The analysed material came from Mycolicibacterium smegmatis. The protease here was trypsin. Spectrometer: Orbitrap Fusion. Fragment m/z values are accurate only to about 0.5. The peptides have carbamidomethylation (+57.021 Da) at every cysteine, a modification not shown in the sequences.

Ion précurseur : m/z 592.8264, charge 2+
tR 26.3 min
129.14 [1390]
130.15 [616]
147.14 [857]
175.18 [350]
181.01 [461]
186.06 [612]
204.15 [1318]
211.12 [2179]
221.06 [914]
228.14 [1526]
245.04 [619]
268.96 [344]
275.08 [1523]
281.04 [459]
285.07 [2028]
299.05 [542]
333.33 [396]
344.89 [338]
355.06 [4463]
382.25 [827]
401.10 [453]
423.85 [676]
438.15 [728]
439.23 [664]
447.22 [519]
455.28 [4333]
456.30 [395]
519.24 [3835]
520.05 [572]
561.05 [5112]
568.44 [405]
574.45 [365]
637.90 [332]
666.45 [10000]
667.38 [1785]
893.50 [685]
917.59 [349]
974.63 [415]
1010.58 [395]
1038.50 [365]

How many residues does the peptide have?
The peptide is 11 residues long.

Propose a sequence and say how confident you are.
ARPILDPM(ox)AGK (0.99)

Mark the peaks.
{"b_6": 666.45, "y_5": 519.24, "b_2-NH3": 211.12, "b_6 M+1": 667.38, "b_2": 228.14, "y_3": 275.08, "y_1-H2O": 129.14, "y_2": 204.15, "y_1": 147.14, "b_7²⁺": 382.25, "b_4": 438.15, "b_8-NH3": 893.50, "y_2-H2O": 186.06, "y_5 M+1": 520.05, "a_10": 1010.58, "b_10": 1038.50}

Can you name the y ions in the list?
y1, y2, y3 and y5.

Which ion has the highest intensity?
The ion observed at m/z 666.45 is b_6. It represents the first 6 residues (ARPILD), charge 1+.